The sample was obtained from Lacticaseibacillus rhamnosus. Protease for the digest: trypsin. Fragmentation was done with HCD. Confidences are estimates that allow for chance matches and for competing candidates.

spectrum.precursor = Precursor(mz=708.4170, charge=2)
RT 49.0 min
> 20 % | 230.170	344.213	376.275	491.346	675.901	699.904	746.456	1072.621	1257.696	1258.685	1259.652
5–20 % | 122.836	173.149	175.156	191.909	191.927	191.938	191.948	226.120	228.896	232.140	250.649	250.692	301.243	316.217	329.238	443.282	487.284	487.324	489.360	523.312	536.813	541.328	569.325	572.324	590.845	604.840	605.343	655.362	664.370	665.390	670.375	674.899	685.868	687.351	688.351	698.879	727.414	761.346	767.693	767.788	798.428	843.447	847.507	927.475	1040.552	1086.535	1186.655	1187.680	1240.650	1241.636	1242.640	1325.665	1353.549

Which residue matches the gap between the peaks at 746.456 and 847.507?
The distance between the peaks is 101.051, which fits the residue mass of threonine (T), 101.048.

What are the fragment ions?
{"intact tag": 230.170, "b1": 344.213, "y8": 1072.621, "p-NH3²⁺": 699.904, "y1": 376.275, "y5": 746.456, "y6": 847.507, "y2": 489.360, "a1": 316.217, "y8²⁺": 536.813, "b3": 569.325, "b7": 927.475, "a3": 541.328, "b4": 670.375, "b8": 1040.552, "b6": 798.428}

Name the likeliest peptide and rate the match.
1) [TMT6plex]-NPQTGAEIK[TMT6plex] (99%)

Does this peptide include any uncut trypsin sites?
It has none.